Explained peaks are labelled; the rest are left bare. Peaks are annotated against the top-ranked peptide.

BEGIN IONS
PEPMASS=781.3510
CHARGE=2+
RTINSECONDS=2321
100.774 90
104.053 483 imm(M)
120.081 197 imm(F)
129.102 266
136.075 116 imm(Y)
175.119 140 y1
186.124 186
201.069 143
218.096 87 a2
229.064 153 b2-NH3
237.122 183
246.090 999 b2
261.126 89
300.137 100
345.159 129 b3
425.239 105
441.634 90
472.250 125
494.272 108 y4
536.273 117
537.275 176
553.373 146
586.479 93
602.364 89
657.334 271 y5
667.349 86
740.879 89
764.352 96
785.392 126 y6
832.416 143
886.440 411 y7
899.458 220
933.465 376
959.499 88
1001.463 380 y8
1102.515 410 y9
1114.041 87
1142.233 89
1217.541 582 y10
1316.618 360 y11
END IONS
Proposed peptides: {"MNVDTDTQYAFTR": "99%"}
Formula: C66H100N18O24S
Monoisotopic mass: 1560.6879 Da
Intensity explained: 60%
Source protein: Fructose-bisphosphate aldolase (fba, P9WQA3)
Location: 273-285
Stretches of unproven order: M1-N2, A10-T12

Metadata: The study covers Homo sapiens and Mycobacterium tuberculosis H37Rv. Experimental condition: material: exhaled breath condensate; extract: total protein, trypsin digest. Protease used: trypsin. Instrument used: Q Exactive HF-X.